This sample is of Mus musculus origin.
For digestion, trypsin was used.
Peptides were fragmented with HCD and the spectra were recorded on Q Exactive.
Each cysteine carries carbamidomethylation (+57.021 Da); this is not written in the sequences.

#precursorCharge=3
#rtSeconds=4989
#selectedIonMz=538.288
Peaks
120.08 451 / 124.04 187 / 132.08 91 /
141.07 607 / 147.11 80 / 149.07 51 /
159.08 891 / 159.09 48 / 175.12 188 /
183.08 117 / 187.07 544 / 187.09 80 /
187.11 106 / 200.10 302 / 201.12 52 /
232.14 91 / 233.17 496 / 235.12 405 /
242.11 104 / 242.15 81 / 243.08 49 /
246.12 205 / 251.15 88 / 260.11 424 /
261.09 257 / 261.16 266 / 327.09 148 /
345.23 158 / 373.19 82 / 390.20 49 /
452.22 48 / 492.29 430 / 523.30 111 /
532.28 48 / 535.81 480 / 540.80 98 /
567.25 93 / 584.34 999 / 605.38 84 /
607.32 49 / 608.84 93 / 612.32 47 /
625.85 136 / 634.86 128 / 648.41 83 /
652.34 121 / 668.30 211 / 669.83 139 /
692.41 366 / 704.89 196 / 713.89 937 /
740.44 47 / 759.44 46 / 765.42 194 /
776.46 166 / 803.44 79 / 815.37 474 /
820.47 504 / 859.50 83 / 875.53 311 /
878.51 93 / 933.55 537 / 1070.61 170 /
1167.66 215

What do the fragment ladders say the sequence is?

Precursor m/z 538.288, charge 3+, neutral mass 1611.842 Da.

y fragments, read from the C-terminus, starting with one water and one proton (19.018):
y1 175.12: +156.10 = R
y2 232.14: +57.02 = G
y3 345.23: +113.09 = L/I
y4 492.29: +147.06 = F
y5 605.38: +113.09 = L/I
y6 692.41: +87.03 = S
y7 820.47: +128.06 = Q
y8 933.55: +113.08 = L/I
y9 1070.61: +137.06 = H
y10 1167.66: +97.05 = P
What is left from the last y ion to MH+: 445.19 = a stretch that the mass alone does not identify

Putting the steps together: [445.19]PHLQSLFLGR. This is not a full sequence. L is written for L/I.

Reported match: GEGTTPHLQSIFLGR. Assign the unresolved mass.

- GEGTT: calculated 445.181, observed 445.19
The whole peptide comes to 1611.837 Da, against 1611.842 measured.

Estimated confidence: 0.99
Fragment assignments: y1 +R 175.12; y2 +G 232.14; y3 +L 345.23; y4 +F 492.29; y5 +I 605.38; y6 +S 692.41; y7 +Q 820.47; y8 +L 933.55; y9 +H 1070.61; y9++ 535.81; y10 +P 1167.66; y10++ 584.34; y11++ +T 634.86; y13++ +GT 713.89; b2 +GE 187.07; y7-NH3 803.44; y11-H2O++ 625.85; y13-H2O++ 704.89; b9-H2O++ 452.22; a2 159.08; p-H2O+++ 532.28; SI internal 201.12; IF-CO internal 233.17; PH internal 235.12; LQ internal 242.15; HL internal 251.15; IF internal 261.16; immonium F 120.08